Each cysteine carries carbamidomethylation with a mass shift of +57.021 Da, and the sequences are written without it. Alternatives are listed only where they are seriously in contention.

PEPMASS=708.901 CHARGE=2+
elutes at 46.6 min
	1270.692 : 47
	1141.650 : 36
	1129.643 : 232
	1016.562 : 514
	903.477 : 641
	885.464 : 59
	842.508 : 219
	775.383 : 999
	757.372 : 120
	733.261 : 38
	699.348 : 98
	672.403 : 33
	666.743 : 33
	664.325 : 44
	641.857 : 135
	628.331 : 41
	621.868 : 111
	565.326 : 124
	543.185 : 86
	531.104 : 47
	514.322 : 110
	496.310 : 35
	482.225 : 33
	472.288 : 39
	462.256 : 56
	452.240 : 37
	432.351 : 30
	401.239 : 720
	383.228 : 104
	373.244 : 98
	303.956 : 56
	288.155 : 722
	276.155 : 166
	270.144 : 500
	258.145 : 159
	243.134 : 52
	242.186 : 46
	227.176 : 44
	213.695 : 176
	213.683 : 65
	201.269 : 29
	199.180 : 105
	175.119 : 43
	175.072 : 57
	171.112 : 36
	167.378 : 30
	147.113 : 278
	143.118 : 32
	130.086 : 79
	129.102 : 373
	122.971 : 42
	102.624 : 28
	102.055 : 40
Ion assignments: 147.113 is y1 +K; 276.155 is y2 +E; 462.256 is y4 +SV; 775.383 is y7 +PSE; 903.477 is y8 +K; 452.240 is y8++; 1016.562 is y9 +I; 1129.643 is y10 +L; 565.326 is y10++; 621.868 is y11++ +I; 175.072 is b2 +SS; 288.155 is b3 +I; 401.239 is b4 +L; 514.322 is b5 +I; 1141.650 is b11; 1270.692 is b12 +E; 129.102 is y1-H2O; 130.086 is y1-NH3; 258.145 is y2-H2O; 757.372 is y7-H2O; 885.464 is y8-H2O; 270.144 is b3-H2O; 383.228 is b4-H2O; 496.310 is b5-H2O; 373.244 is a4; 199.180 is internal IL-CO; 227.176 is internal IL; 242.186 is internal IK; 102.055 is imm. E
Best candidate: SSILIKPSESVEK (secure, 99%)
Formula: C62H109N15O22 | Cleavages seen: 8 of 12 | Order not shown by the fragments: P7-E9, S10-V11

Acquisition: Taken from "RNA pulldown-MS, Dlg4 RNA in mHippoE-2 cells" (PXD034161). Source organism: Mus musculus. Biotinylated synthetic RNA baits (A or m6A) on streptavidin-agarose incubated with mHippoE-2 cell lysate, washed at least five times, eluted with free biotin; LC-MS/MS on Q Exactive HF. Sample details: strain: mHippoE-2; material: hippocampal cell line lysate; extract: RNA pulldown, streptavidin-agarose, biotin elution. Peptides were generated by digestion with trypsin. Mass spectrometer used: Q Exactive HF.